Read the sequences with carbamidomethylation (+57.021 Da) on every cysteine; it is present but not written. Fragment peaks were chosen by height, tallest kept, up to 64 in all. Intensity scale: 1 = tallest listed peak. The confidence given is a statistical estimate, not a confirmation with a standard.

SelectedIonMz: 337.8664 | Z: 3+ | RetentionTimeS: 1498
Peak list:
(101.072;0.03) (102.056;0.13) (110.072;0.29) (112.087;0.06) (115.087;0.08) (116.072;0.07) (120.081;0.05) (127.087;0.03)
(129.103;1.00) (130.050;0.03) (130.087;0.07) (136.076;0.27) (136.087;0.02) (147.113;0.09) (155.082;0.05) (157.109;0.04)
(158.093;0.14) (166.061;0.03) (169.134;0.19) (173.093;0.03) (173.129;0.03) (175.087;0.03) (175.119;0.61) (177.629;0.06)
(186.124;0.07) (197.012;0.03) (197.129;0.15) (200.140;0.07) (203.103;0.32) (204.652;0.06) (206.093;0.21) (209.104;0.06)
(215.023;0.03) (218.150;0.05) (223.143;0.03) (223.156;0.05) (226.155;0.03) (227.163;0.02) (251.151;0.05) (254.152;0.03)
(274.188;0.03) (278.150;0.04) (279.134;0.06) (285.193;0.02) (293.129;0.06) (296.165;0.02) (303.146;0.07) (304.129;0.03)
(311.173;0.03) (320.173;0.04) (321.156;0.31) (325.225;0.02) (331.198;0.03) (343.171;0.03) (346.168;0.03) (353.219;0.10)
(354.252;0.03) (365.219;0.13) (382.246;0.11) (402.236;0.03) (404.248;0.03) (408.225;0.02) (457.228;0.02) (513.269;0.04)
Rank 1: GKPVVEAKPS
Confidence: 70%
Other candidates: another sequence or form (confidence 30%)
Annotation: immonium E 102.056, b2 186.124, y2 203.103, y3 331.198, a4 354.252, b4-17 365.219, b4 382.246, y4 402.236, y5-18 513.269

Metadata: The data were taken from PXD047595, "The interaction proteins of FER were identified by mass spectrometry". Species: Arabidopsis thaliana. Enzymatic digestion was performed using trypsin. Acquisition details: instrument Q Exactive Plus, fragmentation HCD.